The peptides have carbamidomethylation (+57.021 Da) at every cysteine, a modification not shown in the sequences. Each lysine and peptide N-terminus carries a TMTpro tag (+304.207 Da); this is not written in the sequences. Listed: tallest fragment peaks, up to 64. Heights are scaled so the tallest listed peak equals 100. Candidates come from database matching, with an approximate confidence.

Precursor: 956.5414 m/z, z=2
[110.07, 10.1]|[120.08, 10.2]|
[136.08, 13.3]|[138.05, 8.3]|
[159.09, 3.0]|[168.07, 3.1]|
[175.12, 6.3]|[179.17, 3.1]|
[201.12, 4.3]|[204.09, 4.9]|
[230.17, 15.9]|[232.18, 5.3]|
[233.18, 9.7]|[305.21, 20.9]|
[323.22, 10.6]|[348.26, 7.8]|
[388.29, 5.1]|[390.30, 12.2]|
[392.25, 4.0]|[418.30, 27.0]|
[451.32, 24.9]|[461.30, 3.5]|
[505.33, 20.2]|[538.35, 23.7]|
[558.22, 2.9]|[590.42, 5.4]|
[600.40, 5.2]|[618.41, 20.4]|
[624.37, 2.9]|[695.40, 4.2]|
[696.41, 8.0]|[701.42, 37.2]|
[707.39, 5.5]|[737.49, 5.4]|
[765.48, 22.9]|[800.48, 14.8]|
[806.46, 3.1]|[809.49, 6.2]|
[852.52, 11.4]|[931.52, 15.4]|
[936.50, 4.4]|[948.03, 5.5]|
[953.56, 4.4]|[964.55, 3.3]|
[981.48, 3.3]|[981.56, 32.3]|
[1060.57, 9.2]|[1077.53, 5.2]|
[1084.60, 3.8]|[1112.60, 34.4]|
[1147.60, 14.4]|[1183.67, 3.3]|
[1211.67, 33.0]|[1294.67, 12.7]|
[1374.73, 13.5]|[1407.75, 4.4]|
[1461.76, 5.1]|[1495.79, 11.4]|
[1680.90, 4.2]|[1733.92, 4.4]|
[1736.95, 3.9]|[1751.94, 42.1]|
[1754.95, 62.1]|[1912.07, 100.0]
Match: LSLFSEMVYSK (confidence 99%)
Modifications: only the fixed ones
Formula: C76[13C]14H144N14[15N]4O24S
Bonds covered: 10 of 10
Observed mass: 1911.068 Da
Residues the ladder does not order: none
Peak identities:
m/z 1912.07: precursor
m/z 701.42: y3
m/z 1112.60: b7
m/z 1211.67: b8
m/z 981.56: b6
m/z 418.30: b1
m/z 451.32: y1
m/z 538.35: y2
m/z 765.48: b4
m/z 305.21: whole tag
m/z 618.41: b3
m/z 505.33: b2
m/z 931.52: y5
m/z 800.48: y4
m/z 1147.60: y7
m/z 1374.73: b9
m/z 136.08: immonium Y
m/z 1294.67: y8
m/z 390.30: a1
m/z 852.52: b5
m/z 120.08: immonium F
m/z 1060.57: y6
m/z 948.03: precursor-17(2+)
m/z 737.49: a4
m/z 590.42: a3
m/z 600.40: b3-18
m/z 1461.76: b10
m/z 1407.75: y9
m/z 953.56: a6
m/z 201.12: internal SL
m/z 1084.60: a7
m/z 1183.67: a8

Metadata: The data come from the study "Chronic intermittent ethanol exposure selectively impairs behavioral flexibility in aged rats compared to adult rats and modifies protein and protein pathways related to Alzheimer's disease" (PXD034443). Sample: Rattus norvegicus. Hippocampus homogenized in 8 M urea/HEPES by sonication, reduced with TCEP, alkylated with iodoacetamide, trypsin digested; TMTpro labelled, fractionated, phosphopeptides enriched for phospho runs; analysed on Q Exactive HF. Digestion protease: trypsin. Spectra were acquired on Q Exactive HF.